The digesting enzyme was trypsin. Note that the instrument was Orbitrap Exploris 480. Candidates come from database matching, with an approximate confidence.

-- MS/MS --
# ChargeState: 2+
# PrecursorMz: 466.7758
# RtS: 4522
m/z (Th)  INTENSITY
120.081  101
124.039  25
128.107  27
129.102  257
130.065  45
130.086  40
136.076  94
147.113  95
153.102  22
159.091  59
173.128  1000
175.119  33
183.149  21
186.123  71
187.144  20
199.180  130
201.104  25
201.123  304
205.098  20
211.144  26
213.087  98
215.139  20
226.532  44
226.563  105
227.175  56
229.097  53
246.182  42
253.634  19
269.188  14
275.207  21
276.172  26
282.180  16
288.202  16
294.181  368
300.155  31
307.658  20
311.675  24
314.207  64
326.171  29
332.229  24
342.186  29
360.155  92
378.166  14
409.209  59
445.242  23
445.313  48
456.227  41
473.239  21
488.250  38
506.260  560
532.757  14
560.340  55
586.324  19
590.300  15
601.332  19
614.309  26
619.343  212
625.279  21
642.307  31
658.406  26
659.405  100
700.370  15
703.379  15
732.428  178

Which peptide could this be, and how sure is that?
- SLILPDFK: 0.99

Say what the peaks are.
[(120.081, "immonium F"), (129.102, "y1-H2O"), (130.086, "y1-NH3"), (147.113, "y1"), (173.128, "a2"), (183.149, "int LP-CO"), (199.180, "int LI-CO"), (201.123, "b2"), (211.144, "int LP"), (213.087, "int PD"), (227.175, "int LI"), (253.634, "y4(2+)"), (276.172, "y2-H2O"), (294.181, "y2"), (314.207, "b3"), (326.171, "int LPD"), (360.155, "int PDF"), (409.209, "y3"), (473.239, "int LPDF"), (488.250, "y4-H2O"), (506.260, "y4"), (601.332, "y5-H2O"), (619.343, "y5"), (732.428, "y6")]

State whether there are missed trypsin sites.
No missed sites.

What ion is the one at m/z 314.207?
m/z 314.207 is due to b3, that is, the first 3 residues (SLI), charge 1+.

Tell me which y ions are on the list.
y1, y2, y3, y4, y5 and y6.